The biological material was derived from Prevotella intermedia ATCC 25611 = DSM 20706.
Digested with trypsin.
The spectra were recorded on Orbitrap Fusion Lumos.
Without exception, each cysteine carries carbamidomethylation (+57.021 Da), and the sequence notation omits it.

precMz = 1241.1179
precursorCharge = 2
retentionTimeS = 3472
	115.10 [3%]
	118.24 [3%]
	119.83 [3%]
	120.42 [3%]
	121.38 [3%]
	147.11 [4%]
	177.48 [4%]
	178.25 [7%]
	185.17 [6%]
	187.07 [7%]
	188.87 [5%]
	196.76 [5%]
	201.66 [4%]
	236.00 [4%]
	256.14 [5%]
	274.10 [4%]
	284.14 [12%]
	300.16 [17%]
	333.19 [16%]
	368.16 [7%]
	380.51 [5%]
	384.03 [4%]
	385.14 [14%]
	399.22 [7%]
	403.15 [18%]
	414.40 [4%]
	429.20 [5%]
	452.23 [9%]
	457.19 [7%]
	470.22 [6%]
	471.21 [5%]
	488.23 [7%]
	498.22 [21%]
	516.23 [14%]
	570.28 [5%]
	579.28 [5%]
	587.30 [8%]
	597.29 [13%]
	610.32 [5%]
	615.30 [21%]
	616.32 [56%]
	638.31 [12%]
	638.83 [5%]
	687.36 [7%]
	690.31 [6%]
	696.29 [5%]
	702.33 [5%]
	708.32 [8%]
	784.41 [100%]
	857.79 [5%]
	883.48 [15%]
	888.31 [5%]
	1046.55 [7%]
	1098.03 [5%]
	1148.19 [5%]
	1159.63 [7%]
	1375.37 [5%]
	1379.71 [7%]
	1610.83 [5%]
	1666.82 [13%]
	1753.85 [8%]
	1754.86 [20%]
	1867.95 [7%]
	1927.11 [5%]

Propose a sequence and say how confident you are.
SEGELVISGTEGYIYVPAPWWK
Conf.: firm, 99%
Alternative assignments: -

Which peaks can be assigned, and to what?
{"147.11": "y1", "187.07": "int. EG", "256.14": "int. PW-CO", "274.10": "b3", "284.14": "int. PW", "300.16": "int. GEL", "333.19": "y2", "385.14": "b4-H2O", "399.22": "int. GELV", "403.15": "b4", "429.20": "int. EGEL", "452.23": "int. PAPW", "470.22": "int. PWW", "488.23": "a5", "498.22": "b5-H2O", "516.23": "b5", "587.30": "a6", "597.29": "b6-H2O", "615.30": "b6", "616.32": "y4", "638.31": "int. PAPWW", "687.36": "y5", "784.41": "y6", "883.48": "y7", "1046.55": "y8", "1159.63": "y9", "1379.71": "y11", "1666.82": "y14", "1753.85": "y15"}

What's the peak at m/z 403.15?
The signal at m/z 403.15 is annotated b4: the first 4 residues (SEGE), charge 1+.

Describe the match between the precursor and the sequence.
By calculation the m/z is 1241.1205, which means an error of -2.1 ppm.

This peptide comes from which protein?
Glycerol-3-phosphate cytidylyltransferase (CTM46_01315, A0A2D3LIK9), residues 356 to 377 (not unique: other genes encoding it, 11).

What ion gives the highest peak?
What appears at m/z 784.41 is y6, namely the last 6 residues (PAPWWK), charge 1+.